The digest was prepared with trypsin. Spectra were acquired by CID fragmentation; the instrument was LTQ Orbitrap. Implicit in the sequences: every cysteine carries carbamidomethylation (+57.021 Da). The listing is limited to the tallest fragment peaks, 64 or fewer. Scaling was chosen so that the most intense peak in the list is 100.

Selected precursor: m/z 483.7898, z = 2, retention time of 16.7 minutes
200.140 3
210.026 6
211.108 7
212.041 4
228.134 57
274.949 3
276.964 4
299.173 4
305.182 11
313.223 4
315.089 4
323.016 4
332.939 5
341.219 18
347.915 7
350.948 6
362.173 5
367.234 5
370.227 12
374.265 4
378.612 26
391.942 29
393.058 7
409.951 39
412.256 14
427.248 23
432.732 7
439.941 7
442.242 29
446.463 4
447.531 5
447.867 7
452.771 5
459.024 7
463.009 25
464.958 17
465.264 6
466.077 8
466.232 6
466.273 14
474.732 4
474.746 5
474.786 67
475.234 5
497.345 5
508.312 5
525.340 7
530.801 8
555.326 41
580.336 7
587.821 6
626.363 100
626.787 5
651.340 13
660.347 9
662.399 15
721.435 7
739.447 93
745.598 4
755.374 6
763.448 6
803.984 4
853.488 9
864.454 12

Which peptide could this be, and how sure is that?
- INIAIHTGK (firm)

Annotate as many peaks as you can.
626.363	y6+
739.447	y7+
474.786	parent-H2O++
228.134	b2+
555.326	y5+
442.242	y4+
427.248	y8++
341.219	b3+
662.399	b6+
412.256	b4+
370.227	y7++
305.182	y3+
853.488	y8+
721.435	y7-H2O+
525.340	b5+
211.108	b2-NH3+
763.448	b7+
497.345	a5+
508.312	b5-NH3+
299.173	internal NIA
313.223	a3+
200.140	a2+

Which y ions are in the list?
y3, y4, y5, y6, y7 and y8.

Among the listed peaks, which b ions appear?
b2, b3, b4, b5, b6 and b7.

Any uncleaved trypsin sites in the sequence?
Missed cleavages: none.